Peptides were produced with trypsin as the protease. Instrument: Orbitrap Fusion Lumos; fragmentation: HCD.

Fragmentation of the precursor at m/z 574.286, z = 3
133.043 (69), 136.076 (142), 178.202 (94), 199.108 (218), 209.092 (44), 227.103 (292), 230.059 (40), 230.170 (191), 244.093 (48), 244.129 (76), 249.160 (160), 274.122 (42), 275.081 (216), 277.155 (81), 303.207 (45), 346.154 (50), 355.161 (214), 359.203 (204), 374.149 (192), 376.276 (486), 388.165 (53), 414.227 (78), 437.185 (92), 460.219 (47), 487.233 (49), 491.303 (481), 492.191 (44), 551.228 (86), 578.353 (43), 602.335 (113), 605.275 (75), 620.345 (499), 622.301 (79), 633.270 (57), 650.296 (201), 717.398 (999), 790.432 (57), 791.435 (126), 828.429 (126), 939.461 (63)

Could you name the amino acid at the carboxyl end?
K, lysine.

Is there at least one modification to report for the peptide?
Yes, it bears carbamidomethylation on C3 and a TMT 6/10/11-plex tag on K12.

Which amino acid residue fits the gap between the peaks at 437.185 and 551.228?
The two peaks differ by 114.043; this matches asparagine (N), residue mass 114.043.

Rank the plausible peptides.
YLC(+57.02)NVPEQPEDK(+229.16)
Match probability: 0.99

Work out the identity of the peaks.
* 717.398 = y4
* 620.345 = y3
* 376.276 = y1
* 491.303 = y2
* 227.103 = int. PE
* 199.108 = int. PE-CO
* 275.081 = int. C(+57.02)N
* 355.161 = int. PEQ
* 359.203 = y4^2
* 650.296 = b5
* 374.149 = int. C(+57.02)NV
* 230.170 = intact tag
* 249.160 = a2
* 136.076 = imm. Y
* 828.429 = y5-NH3
* 602.335 = y3-H2O
* 437.185 = b3
* 551.228 = b4
* 277.155 = b2
* 622.301 = a5
* 414.227 = y5-H2O^2
* 133.043 = imm. C(cam)
* 633.270 = b5-NH3
* 388.165 = int. LC(+57.02)N
* 487.233 = int. LC(+57.02)NV
* 209.092 = int. PE-H2O
* 274.122 = int. LC(+57.02)

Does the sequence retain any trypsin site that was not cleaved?
Zero missed sites.

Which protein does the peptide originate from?
Long-chain fatty acid transport protein 5 (Slc27a5, Q4LDG0), residues 387 to 398.

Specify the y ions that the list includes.
y1, y2, y3 and y4.